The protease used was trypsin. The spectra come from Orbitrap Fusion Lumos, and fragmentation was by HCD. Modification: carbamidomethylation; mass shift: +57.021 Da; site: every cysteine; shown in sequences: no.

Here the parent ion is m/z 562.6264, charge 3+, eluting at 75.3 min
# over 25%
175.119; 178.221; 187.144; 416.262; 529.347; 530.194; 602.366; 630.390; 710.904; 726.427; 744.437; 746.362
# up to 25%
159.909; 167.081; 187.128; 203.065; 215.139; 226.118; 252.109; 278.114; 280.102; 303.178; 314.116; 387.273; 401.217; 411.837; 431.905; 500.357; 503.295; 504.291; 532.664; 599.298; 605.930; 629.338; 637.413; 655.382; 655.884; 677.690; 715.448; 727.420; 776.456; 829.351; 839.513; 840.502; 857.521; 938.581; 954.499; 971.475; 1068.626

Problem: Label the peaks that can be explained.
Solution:
175.12 y1 +R
303.18 y2 +Q
416.26 y3 +L
529.35 y4 +L
630.39 y5 +T
744.44 y6 +N
857.52 y7 +L
314.12 b3 +(-17.03)-QMA
530.19 b5 +DT
829.35 b7 +GK(+114.04)
726.43 y6-H2O
839.51 y7-H2O
840.50 y7-NH3
187.14 int TL-CO
215.14 int TL
401.22 int TGK(+114.04)

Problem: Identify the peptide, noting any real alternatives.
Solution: (-17.03)-QMADTGK(+114.04)LNTLLQR, probability 0.99